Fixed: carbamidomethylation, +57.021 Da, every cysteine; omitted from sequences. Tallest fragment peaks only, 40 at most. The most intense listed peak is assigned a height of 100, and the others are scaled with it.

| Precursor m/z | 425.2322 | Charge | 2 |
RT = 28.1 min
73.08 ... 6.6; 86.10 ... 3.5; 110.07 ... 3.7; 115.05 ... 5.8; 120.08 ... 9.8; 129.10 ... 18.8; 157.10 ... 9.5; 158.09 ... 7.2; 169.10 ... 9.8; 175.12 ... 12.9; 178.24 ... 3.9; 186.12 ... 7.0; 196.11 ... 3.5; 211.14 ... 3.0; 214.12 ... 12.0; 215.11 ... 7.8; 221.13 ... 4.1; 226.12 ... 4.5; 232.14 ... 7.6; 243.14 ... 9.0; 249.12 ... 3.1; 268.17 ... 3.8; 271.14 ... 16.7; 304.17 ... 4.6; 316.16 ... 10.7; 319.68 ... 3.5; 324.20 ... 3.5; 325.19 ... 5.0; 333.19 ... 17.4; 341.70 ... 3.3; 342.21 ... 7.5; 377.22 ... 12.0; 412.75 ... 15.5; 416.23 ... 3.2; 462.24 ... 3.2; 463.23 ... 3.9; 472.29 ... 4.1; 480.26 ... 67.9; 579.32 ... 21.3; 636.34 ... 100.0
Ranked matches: {"GGVGVFTGR": "secure, 99%"}
Calculated monoisotopic mass: 848.4505 Da | Error: -0.7 ppm | Matched intensity: 80% | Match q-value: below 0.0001 | Precursor neutral mass: 848.450 Da
Peaks accounted for:
73.08 ... 6.6 [unknown]; 86.10 ... 3.5 [unknown]; 110.07 ... 3.7 [unknown]; 115.05 ... 5.8 [b2]; 120.08 ... 9.8 [immonium F]; 129.10 ... 18.8 [internal GV-CO]; 157.10 ... 9.5 [internal GV]; 158.09 ... 7.2 [y1-NH3]; 169.10 ... 9.8 [unknown]; 175.12 ... 12.9 [y1]; 178.24 ... 3.9 [unknown]; 186.12 ... 7.0 [a3]; 196.11 ... 3.5 [b3-H2O]; 211.14 ... 3.0 [unknown]; 214.12 ... 12.0 [b3]; 215.11 ... 7.8 [y2-NH3]; 221.13 ... 4.1 [internal FT-CO]; 226.12 ... 4.5 [unknown]; 232.14 ... 7.6 [y2]; 243.14 ... 9.0 [a4]; 249.12 ... 3.1 [internal FT]; 268.17 ... 3.8 [unknown]; 271.14 ... 16.7 [b4]; 304.17 ... 4.6 [internal GVF]; 316.16 ... 10.7 [y3-NH3]; 319.68 ... 3.5 [unknown]; 324.20 ... 3.5 [unknown]; 325.19 ... 5.0 [unknown]; 333.19 ... 17.4 [y3]; 341.70 ... 3.3 [unknown]; 342.21 ... 7.5 [unknown]; 377.22 ... 12.0 [unknown]; 412.75 ... 15.5 [unknown]; 416.23 ... 3.2 [prec-H2O 2+]; 462.24 ... 3.2 [y4-H2O]; 463.23 ... 3.9 [y4-NH3]; 472.29 ... 4.1 [unknown]; 480.26 ... 67.9 [y4]; 579.32 ... 21.3 [y5]; 636.34 ... 100.0 [y6]

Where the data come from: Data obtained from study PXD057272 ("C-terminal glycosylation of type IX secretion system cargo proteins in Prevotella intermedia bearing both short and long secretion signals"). Sampled organism(s): Prevotella intermedia ATCC 25611 = DSM 20706. Proteolytic enzyme: trypsin. The mass spectrometer was Orbitrap Fusion Lumos.